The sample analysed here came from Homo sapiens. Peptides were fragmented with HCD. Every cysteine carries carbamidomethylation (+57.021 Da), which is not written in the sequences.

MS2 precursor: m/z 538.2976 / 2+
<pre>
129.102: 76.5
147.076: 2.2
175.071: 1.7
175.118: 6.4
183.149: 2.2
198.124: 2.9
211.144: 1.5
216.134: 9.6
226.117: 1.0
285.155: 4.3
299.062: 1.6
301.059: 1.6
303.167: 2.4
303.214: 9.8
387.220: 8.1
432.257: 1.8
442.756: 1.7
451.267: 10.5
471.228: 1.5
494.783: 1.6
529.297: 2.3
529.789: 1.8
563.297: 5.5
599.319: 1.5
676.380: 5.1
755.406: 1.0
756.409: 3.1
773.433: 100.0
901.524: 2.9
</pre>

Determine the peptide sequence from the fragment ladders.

The uncharged mass of the precursor at m/z 538.2976 (2+) is 1074.581 Da.

With water plus a proton (19.018) as the starting point, the y ladder from the C-terminus reads:
y1 175.118: +156.100 = R
y2 303.214: +128.096 = K
y3 432.257: +129.043 = E
y4 563.297: +131.040 = M
y5 676.380: +113.083 = L/I
y6 773.433: +97.053 = P
y7 901.524: +128.091 = K
Difference between MH+ and the last y ion: 174.06 = a gap consistent with S + S

For the b series, read from the N-terminus and start from a proton (1.007):
b2 175.071: +174.064 = a gap consistent with S + S
b3 303.167: +128.096 = K

Reading, N- to C-terminus: <174.064>KPLMEKR (unresolved stretches are given as masses). L = Leu or Ile.

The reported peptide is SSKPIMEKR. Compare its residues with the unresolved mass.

174.064 Da is SS, whose residues add up to 174.064.
Its calculated mass is 1074.586 Da, and the precursor gives 1074.581.

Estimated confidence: 99%
Marked peaks:
773.43 → y6
451.27 → y7^2
303.21 → y2
216.13 → internal-SK
387.22 → y6^2
175.12 → y1
563.30 → y4
676.38 → y5
285.16 → b3-18
756.41 → y6-17
198.12 → internal-SK-18
901.52 → y7
303.17 → b3
529.30 → prec-18^2
183.15 → internal-PI-28
147.08 → a2
529.79 → prec-17^2
432.26 → y3
175.07 → b2
442.76 → y7-17^2
494.78 → y8^2
599.32 → internal-PIMEK
211.14 → internal-PI
471.23 → internal-PIME